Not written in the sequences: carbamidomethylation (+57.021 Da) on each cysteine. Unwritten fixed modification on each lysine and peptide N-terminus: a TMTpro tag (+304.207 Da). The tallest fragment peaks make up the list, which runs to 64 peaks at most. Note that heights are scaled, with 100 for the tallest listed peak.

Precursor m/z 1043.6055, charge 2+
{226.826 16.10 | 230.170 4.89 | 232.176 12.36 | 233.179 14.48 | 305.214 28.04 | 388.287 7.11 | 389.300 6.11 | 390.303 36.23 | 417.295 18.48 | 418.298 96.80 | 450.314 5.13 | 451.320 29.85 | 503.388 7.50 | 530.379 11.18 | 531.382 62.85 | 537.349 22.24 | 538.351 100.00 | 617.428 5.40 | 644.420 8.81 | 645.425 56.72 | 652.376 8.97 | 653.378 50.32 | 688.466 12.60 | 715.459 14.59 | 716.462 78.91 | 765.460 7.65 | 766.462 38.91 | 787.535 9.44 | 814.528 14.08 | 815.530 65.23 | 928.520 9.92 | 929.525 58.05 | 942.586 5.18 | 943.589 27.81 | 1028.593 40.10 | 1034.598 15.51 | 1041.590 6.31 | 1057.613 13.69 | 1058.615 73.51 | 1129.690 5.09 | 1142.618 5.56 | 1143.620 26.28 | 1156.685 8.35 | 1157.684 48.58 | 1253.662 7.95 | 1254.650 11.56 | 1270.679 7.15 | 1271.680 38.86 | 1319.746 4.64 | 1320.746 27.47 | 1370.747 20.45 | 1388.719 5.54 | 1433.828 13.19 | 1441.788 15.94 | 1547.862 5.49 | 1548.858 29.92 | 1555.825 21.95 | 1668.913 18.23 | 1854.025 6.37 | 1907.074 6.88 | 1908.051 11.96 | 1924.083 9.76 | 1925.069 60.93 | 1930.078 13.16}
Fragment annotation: 451.320 y1 +K, 538.351 y2 +S, 653.378 y3 +D, 766.462 y4 +L, 929.525 y5 +Y, 1028.593 y6 +V, 1143.620 y7 +D, 1271.680 y8 +Q, 1370.747 y9 +V, 1441.788 y10 +A, 1555.825 y11 +N, 1668.913 y12 +I, 418.298 b1 +L, 531.382 b2 +I, 645.425 b3 +N, 716.462 b4 +A, 815.530 b5 +V, 943.589 b6 +Q, 1058.615 b7 +D, 1157.684 b8 +V, 1320.746 b9 +Y, 1433.828 b10 +L, 1548.858 b11 +D, 1253.662 y8-H2O, 1254.650 y8-NH3, 1041.590 b7-NH3, 390.303 a1, 503.388 a2, 617.428 a3, 688.466 a4, 787.535 a5, 1129.690 a8, 1034.598 precursor-H2O²⁺, 305.214 tag ion
Best candidate: LINAVQDVYLDSK
ID confidence: 99%
Monoisotopic mass: 2085.1967 Da
Cleavages seen: 12 of 12
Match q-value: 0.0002
Residues whose order the peaks leave open: none

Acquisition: Protease for the digest: trypsin. Data were collected on Orbitrap Fusion Lumos.